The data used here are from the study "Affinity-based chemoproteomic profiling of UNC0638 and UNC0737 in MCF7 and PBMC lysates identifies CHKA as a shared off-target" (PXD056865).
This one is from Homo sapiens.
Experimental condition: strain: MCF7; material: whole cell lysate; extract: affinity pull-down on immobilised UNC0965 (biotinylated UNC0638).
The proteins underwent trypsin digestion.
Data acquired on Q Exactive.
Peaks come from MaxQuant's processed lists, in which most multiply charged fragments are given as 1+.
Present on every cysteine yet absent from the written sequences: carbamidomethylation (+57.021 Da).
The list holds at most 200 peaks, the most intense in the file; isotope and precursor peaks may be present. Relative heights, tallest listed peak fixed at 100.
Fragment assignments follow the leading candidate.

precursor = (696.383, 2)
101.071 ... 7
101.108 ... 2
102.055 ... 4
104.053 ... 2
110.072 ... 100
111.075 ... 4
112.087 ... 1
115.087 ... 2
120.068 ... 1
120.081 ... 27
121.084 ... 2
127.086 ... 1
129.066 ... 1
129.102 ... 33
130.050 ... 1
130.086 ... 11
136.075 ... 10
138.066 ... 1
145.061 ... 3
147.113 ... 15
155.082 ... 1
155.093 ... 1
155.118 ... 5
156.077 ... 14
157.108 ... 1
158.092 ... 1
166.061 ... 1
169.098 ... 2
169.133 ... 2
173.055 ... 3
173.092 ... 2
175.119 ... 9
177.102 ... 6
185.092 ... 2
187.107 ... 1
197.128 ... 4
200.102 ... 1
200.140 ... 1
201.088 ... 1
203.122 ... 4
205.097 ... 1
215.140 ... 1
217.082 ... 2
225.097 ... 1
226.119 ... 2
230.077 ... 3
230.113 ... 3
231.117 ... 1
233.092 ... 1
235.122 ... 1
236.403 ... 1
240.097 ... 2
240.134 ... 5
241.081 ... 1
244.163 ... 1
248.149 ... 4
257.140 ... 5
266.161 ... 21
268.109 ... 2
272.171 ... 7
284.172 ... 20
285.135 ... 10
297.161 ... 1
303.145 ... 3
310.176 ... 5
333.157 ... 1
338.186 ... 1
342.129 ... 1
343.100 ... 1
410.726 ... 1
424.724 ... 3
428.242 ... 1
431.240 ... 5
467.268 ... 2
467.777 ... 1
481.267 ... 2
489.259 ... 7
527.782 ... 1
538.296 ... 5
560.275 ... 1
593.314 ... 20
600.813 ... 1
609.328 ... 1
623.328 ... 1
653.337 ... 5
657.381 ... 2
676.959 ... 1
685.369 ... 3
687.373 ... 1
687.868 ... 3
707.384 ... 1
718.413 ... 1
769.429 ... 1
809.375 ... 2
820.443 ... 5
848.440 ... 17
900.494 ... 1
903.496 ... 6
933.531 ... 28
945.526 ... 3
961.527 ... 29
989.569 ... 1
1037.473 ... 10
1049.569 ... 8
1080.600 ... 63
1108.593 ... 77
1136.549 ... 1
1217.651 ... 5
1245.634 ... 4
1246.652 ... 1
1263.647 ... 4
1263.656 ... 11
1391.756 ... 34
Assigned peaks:
y1	147.113
y2	284.172
y3	431.240
y5	707.384
y7	903.496
b2	205.097
b3	333.157
b4	489.259
b6	685.369
b7	848.440
b7²⁺	424.724
b8	961.527
b8²⁺	481.267
b9	1108.593
b10	1245.634
b10²⁺	623.328
y1-H2O	129.102
y1-NH3	130.086
y2-H2O	266.161
a2	177.102
a6	657.381
a7	820.443
a8	933.531
a9	1080.600
a10	1217.651
p-H2O²⁺	687.373
p-NH3²⁺	687.868
p	1391.756
int. PV-CO	169.133
int. PV	197.128
int. FH-CO	257.140
int. FH	285.135
imm(Q)	101.071
imm(K)	101.108
imm(H)	110.072
imm(R-NH3)	112.087
imm(F)	120.081
imm(Y)	136.075
imm(H) M+1	111.075
imm(F) M+1	121.084
Proposed peptide: GFQRPVYLFHK
How sure: near certain, 99%
Runners-up: -
Mods: none
Chemical formula: C68H98N18O14
Calculated monoisotopic mass: 1390.7510 Da
Bond coverage: 8 of 10
Protein: 7SK snRNA methylphosphate capping enzyme (MEPCE, Q7L2J0)
Residues: 673-683
Precursor neutral mass: 1390.751 Da